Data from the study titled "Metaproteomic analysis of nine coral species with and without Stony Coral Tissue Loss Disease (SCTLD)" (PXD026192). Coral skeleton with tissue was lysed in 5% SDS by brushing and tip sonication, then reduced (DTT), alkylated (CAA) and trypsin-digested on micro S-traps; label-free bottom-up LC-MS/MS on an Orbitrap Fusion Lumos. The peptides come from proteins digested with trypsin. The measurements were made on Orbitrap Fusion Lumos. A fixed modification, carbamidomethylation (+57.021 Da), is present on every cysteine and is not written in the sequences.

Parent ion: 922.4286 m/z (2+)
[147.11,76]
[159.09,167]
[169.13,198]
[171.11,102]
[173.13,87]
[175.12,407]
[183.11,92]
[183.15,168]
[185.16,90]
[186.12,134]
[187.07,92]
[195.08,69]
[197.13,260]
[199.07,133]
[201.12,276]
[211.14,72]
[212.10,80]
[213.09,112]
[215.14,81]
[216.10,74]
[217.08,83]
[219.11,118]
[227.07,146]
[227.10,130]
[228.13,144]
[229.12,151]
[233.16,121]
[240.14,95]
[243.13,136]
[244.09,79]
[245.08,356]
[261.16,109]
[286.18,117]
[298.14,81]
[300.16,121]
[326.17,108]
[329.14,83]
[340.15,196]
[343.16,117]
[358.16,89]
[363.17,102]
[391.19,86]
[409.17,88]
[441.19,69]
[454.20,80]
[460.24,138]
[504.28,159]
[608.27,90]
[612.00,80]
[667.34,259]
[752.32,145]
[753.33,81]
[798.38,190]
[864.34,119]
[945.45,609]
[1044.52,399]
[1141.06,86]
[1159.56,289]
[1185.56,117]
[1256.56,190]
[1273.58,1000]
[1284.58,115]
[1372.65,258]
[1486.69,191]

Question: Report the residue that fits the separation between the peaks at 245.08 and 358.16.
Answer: With a residue mass of 113.08, leucine or isoleucine (L/I) matches the gap of 113.08.

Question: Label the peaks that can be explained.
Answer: 1273.58 [y10], 945.45 [y7], 175.12 [y1], 1044.52 [y8], 245.08 [b2], 201.12 [int LS], 667.34 [y5], 1372.65 [y11], 340.15 [b3-H2O], 1486.69 [y12], 1256.56 [y10-NH3], 798.38 [y6], 504.28 [y4], 229.12 [int DL], 227.07 [b2-H2O], 228.13 [int LN], 343.16 [int DLN], 183.11 [int LS-H2O], 358.16 [b3], 173.13 [int LS-CO], 391.19 [y3], 217.08 [a2], 329.14 [int VND], 454.20 [b4-H2O]

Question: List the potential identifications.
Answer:
#1 EDLNVNDVFMYLSER, 99%

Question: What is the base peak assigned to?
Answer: m/z 1273.58 corresponds to y10, i.e. the last 10 residues (NDVFMYLSER), charge 1+.

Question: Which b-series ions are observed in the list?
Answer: b2 and b3.

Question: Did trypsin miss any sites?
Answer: Zero.

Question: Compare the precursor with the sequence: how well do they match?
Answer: Calculated m/z 922.4302 implies an error of -1.7 ppm.